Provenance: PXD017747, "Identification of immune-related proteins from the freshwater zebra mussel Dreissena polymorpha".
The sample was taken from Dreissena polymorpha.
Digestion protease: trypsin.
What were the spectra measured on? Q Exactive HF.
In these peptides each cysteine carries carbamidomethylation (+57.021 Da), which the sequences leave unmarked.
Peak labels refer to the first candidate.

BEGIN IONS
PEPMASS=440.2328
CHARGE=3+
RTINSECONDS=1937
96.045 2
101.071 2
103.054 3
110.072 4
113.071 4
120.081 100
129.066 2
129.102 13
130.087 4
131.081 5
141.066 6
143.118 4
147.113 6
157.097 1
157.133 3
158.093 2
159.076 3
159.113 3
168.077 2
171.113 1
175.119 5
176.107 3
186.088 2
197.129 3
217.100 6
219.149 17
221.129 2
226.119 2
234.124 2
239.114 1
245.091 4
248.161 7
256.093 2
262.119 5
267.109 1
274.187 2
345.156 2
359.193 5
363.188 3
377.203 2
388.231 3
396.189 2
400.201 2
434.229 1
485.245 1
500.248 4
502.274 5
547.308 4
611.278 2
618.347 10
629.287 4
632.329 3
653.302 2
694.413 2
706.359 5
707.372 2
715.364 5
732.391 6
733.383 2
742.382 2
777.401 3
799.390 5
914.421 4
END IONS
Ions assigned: y1 at 175.12, y2 at 274.19, y3 at 388.23, y4 at 502.27, y6 at 706.36, y7 at 777.40, b2 at 186.09, y4-NH3 at 485.25, b2-H2O at 168.08, b4-H2O at 396.19, a1 at 101.07, a2 at 158.09, precursor-H2O(3+) at 434.23, int AG at 129.07, int GL-CO at 143.12, int GL at 171.11, int FN-CO at 234.12, int FN at 262.12, imm F at 120.08
ID: QGLDKAGFNNVR
Conf.: 0.99
Chemical formula: C56H91N19O18; Error: -1.8 ppm
Looks chimeric with: FVGTDGIEHTDK (3+, m/z 440.21): y1 at 147.11, y3 at 363.19, y4 at 500.25, y5 at 629.29, y7 at 799.39, y8 at 914.42